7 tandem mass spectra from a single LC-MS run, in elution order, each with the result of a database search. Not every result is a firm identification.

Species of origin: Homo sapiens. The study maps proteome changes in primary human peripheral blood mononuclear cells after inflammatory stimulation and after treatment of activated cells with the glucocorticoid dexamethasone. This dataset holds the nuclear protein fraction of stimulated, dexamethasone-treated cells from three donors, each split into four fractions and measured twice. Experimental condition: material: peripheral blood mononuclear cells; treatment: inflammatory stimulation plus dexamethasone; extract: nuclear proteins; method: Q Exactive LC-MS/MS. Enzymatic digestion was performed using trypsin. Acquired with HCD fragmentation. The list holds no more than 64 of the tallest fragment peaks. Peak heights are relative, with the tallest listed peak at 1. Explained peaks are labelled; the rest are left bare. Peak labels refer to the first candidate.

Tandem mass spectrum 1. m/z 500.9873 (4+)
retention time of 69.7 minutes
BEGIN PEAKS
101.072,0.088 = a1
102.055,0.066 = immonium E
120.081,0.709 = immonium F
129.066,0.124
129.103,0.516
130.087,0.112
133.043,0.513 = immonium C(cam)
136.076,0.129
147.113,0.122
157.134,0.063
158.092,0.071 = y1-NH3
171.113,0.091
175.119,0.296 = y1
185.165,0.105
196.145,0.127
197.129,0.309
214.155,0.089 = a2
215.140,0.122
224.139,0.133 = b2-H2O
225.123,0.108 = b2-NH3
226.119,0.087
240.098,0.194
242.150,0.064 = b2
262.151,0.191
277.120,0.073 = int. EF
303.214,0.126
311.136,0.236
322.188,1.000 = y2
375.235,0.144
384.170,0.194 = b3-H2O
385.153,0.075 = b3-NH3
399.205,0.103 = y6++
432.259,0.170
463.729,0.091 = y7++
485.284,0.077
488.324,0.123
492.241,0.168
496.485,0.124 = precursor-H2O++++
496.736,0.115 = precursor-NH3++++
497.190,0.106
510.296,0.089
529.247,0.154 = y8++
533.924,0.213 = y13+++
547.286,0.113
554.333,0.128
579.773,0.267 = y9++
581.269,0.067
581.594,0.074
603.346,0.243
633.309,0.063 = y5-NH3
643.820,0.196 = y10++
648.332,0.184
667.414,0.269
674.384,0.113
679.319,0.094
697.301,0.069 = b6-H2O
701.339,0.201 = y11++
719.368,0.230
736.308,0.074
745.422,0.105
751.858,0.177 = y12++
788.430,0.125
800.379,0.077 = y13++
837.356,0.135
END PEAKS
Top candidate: QLC[Carbamidomethyl]PTDKTMEFGRDFR
Assignment confidence: 99%
Mass error: -2.2 ppm | Source protein: Unconventional myosin-Ig (MYO1G, B0I1T2) | Observed mass: 1999.920 Da | Order taken from the database: Q1-L2, F11-D14

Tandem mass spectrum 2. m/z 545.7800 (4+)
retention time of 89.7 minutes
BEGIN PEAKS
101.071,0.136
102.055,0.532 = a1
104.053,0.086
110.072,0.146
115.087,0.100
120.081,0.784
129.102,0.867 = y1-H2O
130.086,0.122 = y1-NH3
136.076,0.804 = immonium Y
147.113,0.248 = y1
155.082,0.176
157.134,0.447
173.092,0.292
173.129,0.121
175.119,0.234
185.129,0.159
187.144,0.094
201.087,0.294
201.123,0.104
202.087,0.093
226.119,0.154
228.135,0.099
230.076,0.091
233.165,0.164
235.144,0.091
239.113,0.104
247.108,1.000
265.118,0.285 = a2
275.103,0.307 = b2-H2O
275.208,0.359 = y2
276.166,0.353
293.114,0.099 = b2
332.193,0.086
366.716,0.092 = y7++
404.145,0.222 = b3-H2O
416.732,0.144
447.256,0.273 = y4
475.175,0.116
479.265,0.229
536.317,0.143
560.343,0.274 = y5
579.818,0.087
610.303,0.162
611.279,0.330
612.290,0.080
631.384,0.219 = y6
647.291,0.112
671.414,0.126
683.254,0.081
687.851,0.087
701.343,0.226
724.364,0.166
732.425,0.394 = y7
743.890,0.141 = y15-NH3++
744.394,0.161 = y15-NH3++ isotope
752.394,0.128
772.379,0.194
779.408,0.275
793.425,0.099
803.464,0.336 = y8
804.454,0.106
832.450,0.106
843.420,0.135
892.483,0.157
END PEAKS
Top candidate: EYEAALN[Deamidated]SKDAALATALGDKK
Assignment confidence: 90%
Mass error: -4.6 ppm | Source protein: Lamin-B1 (LMNB1, P20700) | Observed mass: 2179.091 Da | Order taken from the database: E1-Y2, E3-L13, G18-D19

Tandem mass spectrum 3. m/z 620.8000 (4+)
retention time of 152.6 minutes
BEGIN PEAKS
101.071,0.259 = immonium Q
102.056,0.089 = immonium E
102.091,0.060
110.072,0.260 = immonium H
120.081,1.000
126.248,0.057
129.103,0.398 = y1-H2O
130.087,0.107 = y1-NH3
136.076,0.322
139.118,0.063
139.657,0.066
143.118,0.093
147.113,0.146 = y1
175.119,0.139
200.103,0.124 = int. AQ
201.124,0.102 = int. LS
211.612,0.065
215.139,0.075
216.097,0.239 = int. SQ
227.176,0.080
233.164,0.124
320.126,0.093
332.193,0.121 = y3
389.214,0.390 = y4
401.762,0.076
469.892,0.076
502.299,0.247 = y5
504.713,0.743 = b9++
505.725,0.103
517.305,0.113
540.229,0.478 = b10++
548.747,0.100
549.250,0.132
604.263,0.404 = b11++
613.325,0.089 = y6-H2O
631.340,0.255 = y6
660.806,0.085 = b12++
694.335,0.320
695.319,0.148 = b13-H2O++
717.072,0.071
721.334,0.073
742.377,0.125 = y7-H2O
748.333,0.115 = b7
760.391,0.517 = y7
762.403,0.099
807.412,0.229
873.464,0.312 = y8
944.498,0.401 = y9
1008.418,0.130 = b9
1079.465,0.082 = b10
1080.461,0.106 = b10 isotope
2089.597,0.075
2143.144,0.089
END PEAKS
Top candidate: VHSHSAEMEAQLSQALEELGGQK isolated at M+1
Assignment confidence: 65%
Close rivals: VHSHSAEMEAQLSQ[Deamidated]ALEELGGQK (confidence 25%)
Source protein: Mitotic spindle assembly checkpoint protein MAD1 (MAD1L1, Q9Y6D9) | Observed mass: 2479.171 Da (M+1 peak)

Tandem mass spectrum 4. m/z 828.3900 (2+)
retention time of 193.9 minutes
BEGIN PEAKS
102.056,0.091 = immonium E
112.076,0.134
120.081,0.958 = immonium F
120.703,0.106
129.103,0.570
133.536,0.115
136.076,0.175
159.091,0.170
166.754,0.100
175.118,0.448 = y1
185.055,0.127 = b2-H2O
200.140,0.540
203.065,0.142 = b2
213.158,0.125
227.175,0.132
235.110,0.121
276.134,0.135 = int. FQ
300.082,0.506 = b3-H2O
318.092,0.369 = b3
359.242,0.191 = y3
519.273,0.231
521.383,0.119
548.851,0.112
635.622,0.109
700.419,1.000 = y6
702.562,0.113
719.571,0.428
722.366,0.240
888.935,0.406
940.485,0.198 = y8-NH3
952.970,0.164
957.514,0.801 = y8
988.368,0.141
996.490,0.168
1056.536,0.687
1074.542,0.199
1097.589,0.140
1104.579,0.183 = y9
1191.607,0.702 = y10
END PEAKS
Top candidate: DSDFSFQEPIMALR
Assignment confidence: 99%
Mass error: -0.4 ppm | Source protein: Serine-protein kinase ATM (ATM, Q13315) | Observed mass: 1654.765 Da | Order taken from the database: D1-S2, Q7-E8, P9-M11, A12-L13

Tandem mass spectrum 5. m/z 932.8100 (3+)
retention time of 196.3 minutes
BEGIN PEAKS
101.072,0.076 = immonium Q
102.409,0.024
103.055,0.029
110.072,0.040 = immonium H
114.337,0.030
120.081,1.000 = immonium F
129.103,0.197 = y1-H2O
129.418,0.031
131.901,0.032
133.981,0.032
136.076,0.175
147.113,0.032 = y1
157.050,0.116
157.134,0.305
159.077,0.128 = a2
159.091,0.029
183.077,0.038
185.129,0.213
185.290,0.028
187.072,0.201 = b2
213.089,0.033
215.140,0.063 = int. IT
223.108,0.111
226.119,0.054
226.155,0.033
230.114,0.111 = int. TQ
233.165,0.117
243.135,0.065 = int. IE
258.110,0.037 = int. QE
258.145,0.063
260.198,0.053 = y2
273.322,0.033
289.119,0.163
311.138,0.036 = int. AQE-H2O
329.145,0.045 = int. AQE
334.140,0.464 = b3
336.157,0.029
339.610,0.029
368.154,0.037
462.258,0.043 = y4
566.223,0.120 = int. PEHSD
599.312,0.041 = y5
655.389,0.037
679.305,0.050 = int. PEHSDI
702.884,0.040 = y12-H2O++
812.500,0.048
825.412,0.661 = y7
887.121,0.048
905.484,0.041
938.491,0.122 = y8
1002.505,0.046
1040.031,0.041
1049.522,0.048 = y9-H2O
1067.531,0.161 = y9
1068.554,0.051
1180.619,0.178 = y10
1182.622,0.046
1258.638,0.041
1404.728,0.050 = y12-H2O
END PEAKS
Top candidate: DAFITQAQEQQIELLEIPEHSDIK isolated at M+1
Assignment confidence: 90%
Source protein: CWF19-like protein 1 (CWF19L1, Q69YN2) | Observed mass: 2795.408 Da (M+1 peak) | Order taken from the database: D1-A2, I4-L14, P18-E19, S21-D22

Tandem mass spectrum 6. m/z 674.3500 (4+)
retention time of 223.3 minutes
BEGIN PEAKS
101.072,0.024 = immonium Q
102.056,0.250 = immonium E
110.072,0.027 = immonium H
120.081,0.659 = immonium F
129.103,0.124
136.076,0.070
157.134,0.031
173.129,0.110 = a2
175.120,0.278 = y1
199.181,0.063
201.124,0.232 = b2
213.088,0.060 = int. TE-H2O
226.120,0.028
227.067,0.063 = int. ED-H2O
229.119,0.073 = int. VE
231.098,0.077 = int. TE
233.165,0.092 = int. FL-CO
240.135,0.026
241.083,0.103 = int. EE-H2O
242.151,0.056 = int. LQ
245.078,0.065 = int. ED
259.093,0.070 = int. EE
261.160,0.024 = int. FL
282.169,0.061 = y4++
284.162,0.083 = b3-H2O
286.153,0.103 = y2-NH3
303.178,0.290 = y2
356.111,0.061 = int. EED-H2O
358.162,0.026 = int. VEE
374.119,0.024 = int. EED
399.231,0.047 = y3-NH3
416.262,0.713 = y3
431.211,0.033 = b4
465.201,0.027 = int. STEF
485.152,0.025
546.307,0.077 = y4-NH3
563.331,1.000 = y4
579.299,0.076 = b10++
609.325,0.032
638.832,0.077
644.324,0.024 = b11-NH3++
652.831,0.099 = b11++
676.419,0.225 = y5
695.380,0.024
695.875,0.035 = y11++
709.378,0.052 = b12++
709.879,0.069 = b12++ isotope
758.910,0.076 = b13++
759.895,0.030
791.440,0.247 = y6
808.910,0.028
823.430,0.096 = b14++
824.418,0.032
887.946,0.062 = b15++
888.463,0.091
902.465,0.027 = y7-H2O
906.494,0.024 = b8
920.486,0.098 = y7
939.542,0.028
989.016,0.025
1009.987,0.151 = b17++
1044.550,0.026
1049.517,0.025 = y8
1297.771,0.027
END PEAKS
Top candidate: ISTEFSKLHNFLVEEEDLFLQR
Assignment confidence: 99%
Mass error: +0.3 ppm | Source protein: E3 ubiquitin-protein ligase TRIM4 (TRIM4, Q9C037) | Observed mass: 2693.371 Da | Order taken from the database: I1-S2, T3-E4, F5-L8, H9-N10

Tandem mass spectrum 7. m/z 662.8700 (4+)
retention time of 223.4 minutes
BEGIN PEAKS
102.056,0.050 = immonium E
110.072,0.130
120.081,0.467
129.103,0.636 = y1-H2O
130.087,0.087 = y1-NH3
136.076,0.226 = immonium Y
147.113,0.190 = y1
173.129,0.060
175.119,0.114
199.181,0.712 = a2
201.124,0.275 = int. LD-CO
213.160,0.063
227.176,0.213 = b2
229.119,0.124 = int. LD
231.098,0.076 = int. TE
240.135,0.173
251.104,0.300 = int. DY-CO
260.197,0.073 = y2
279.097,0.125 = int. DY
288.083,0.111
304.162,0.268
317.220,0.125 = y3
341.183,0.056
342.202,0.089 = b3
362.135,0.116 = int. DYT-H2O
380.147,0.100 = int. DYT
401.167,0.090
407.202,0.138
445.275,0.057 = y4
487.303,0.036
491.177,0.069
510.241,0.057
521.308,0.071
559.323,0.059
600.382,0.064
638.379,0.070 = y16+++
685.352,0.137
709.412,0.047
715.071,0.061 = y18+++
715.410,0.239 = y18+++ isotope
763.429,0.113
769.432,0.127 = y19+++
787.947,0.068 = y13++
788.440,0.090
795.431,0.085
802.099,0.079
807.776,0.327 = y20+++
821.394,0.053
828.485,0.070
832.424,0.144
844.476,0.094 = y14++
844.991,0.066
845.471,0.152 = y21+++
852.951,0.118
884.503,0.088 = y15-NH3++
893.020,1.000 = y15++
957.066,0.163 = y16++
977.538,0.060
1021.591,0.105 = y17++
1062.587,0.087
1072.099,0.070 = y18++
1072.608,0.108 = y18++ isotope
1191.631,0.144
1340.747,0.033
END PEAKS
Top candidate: LLDYTEKPLYENLRDILLQGLK isolated at M+1
Assignment confidence: 85%
Source protein: Serine/threonine-protein kinase VRK1 (VRK1, Q99986) | Observed mass: 2647.451 Da (M+1 peak) | Order taken from the database: Y10-L18